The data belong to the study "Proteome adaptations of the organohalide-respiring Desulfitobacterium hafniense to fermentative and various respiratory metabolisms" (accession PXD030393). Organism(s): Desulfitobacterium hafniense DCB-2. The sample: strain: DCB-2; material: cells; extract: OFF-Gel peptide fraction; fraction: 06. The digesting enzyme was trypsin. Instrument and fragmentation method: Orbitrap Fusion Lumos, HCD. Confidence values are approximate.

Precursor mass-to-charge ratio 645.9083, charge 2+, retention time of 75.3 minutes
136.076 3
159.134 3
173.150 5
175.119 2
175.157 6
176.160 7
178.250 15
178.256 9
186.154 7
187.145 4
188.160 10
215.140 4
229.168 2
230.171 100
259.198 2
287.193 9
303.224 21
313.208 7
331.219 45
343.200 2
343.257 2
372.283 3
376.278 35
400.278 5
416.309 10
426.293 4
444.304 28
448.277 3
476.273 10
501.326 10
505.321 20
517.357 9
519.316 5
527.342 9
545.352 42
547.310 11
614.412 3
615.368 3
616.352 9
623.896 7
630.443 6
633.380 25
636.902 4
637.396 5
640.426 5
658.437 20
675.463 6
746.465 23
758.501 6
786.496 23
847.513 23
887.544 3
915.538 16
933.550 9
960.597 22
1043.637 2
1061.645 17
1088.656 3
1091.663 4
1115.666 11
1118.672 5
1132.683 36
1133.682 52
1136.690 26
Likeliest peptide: (tmt)-TLTLQEK(tmt) [0.99]
Mods: a TMT 6/10/11-plex tag on the N-terminus and a TMT 6/10/11-plex tag on K7 | Monoisotopic mass: 1289.7960 Da | Matched intensity: 62% | Backbone bonds with an ion: 6 of 6 | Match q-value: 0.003 | Neutral mass: 1289.802 Da
Fragment ions: internal LT-CO 187.145; internal LT 215.140; intact tag 230.171; a1 303.224; b1 331.219; internal TLQ 343.200; y1 376.278; a2 416.309; b2-H2O 426.293; b2 444.304; y2 505.321; a3 517.357; b3-H2O 527.342; b3 545.352; y3-H2O 615.368; y3-NH3 616.352; a4 630.443; y3 633.380; precursor-H2O^2 636.902; precursor-NH3^2 637.396; b4-H2O 640.426; b4 658.437; y4 746.465; a5 758.501; b5 786.496; y5 847.513; a6 887.544; b6 915.538; y6 960.597